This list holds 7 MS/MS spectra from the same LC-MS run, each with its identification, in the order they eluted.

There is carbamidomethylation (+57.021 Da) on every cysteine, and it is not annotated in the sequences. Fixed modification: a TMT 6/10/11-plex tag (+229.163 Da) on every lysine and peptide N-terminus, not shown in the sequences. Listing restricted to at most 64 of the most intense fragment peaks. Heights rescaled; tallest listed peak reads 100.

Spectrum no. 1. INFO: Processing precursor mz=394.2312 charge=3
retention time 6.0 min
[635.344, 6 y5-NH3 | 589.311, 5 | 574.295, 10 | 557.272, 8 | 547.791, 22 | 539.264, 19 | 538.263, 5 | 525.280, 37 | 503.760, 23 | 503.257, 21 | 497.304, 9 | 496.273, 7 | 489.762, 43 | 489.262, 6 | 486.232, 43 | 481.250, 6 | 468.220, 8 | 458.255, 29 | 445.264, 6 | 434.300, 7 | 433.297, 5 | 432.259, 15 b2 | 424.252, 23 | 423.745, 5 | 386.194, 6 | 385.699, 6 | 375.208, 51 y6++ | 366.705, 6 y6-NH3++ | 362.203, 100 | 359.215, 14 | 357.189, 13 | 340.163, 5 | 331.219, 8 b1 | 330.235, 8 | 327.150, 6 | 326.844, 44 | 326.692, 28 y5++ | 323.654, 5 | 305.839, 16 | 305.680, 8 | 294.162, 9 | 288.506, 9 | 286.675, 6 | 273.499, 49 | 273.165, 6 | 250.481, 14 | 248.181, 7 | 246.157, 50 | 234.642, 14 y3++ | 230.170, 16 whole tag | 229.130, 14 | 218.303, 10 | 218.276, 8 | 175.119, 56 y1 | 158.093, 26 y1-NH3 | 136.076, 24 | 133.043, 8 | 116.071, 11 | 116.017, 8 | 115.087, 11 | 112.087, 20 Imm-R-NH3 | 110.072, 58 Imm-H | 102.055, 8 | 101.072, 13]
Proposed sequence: TTPSPRHR [probable]
Mods: only the fixed ones

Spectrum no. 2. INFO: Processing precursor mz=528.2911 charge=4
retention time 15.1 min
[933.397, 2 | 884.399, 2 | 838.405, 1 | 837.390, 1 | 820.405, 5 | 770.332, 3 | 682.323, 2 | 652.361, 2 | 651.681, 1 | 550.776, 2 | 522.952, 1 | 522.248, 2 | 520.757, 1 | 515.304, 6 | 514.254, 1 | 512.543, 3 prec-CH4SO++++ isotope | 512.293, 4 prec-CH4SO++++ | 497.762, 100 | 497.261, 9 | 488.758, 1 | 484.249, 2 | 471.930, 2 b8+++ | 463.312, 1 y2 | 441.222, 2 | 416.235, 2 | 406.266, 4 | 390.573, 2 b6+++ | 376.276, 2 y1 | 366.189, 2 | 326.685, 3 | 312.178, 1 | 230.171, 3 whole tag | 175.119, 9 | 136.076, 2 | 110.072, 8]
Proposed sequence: RDVKPDEDM[Oxidation]SSK [probable]
Mods: oxidation on M9

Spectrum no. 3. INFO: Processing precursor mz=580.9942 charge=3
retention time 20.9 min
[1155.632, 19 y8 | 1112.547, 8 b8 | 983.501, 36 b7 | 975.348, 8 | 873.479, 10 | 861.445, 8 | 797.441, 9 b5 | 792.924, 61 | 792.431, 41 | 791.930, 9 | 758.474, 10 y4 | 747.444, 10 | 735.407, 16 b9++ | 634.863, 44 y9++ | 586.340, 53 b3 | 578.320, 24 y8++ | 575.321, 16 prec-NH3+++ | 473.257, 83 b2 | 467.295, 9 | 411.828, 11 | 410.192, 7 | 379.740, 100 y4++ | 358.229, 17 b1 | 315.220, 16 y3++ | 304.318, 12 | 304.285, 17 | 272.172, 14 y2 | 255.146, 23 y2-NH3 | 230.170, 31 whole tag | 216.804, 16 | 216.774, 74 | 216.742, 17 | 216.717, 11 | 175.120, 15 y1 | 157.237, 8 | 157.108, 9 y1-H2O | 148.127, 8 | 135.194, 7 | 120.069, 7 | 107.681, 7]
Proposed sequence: QDLPNADEKPR [secure]
Mods: only the fixed ones

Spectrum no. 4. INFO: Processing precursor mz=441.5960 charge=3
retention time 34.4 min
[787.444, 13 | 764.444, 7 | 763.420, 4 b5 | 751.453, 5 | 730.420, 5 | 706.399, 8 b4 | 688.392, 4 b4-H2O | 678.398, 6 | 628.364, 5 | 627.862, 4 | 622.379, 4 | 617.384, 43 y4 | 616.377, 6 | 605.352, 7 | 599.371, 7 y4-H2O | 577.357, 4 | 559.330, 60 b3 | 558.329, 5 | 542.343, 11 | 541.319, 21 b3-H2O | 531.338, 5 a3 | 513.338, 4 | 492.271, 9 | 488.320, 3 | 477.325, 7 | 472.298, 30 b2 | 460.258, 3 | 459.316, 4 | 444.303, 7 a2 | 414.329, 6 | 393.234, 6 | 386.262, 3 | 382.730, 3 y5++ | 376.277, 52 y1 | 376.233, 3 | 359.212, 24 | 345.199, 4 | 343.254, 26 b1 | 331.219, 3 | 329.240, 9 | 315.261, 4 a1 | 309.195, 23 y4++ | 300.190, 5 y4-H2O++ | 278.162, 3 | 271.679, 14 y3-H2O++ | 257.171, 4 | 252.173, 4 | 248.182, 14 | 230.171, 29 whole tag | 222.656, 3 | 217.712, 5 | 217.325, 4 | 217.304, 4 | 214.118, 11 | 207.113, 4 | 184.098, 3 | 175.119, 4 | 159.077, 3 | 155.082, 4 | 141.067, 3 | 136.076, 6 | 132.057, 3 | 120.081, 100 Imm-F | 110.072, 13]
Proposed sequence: IESFGSPK [secure]
Mods: only the fixed ones

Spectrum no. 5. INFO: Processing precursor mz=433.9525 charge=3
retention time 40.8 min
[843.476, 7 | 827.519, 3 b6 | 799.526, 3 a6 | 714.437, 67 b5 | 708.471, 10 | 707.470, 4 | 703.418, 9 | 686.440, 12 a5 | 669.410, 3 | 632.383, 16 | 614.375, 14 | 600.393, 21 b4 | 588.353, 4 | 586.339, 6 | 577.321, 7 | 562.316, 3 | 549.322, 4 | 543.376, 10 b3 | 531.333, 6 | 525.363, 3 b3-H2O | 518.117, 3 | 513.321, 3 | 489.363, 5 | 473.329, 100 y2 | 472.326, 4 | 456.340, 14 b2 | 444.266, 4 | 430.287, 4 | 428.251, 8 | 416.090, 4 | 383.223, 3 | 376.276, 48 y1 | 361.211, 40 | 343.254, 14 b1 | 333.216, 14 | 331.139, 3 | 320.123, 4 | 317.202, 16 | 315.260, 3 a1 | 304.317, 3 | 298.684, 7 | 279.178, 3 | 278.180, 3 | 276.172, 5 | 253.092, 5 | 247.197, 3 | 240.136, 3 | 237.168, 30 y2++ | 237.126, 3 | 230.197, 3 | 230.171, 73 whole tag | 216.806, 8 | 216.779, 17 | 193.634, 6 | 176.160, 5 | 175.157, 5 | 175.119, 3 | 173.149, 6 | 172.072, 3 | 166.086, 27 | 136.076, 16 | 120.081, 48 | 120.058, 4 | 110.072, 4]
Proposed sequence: ILSGNLPK [secure]
Mods: only the fixed ones

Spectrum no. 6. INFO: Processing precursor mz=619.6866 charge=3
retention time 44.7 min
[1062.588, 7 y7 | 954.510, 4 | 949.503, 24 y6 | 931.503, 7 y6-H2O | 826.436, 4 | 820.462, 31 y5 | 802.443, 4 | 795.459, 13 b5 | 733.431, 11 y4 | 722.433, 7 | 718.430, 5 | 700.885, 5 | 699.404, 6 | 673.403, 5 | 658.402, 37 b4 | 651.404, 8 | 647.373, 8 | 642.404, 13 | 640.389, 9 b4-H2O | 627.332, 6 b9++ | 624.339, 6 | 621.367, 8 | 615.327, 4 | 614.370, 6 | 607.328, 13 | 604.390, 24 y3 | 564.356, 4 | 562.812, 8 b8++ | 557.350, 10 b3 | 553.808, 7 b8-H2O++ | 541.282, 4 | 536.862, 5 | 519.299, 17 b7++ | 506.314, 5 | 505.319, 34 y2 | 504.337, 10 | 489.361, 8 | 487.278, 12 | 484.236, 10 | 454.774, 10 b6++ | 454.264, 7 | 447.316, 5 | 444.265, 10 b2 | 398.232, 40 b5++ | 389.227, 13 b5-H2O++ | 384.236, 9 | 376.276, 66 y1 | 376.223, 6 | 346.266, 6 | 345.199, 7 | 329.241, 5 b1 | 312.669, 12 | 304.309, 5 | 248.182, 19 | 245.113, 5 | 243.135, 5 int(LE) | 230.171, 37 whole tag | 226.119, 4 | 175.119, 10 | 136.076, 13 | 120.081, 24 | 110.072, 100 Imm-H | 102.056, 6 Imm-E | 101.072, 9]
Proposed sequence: VDLTHLESEVEK [secure]
Mods: only the fixed ones

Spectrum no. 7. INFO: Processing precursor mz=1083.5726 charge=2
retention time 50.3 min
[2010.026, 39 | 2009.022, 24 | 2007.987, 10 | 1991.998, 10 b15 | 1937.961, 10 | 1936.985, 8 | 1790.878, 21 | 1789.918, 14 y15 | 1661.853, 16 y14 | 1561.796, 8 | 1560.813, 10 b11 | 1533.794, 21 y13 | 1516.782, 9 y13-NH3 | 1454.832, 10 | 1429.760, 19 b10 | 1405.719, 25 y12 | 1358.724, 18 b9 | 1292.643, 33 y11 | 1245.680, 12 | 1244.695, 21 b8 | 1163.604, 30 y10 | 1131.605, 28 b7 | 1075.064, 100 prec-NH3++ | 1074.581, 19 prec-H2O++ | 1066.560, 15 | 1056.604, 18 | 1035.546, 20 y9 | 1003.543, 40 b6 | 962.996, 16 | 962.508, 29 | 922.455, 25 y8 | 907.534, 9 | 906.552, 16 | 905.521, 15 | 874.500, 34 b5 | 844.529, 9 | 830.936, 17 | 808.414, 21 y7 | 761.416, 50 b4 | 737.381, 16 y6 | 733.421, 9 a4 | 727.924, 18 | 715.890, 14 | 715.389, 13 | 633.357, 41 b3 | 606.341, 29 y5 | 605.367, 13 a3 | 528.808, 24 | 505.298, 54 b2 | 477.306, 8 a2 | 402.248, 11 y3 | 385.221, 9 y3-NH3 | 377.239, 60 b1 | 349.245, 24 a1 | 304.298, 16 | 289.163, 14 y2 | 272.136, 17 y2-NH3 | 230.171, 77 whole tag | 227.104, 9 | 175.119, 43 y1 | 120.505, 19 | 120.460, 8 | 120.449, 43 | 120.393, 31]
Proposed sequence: FQQQLEQLNAMGFLNR [secure]
Mods: only the fixed ones

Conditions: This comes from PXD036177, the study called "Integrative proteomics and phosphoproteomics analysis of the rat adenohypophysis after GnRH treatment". Sample source (organism): Rattus norvegicus. Sample conditions: material: adenohypophysis; multiplexed conditions: negative control and GnRH (gonadorelin) treated. enzyme=trypsin. Acquisition: HCD on Q Exactive HF.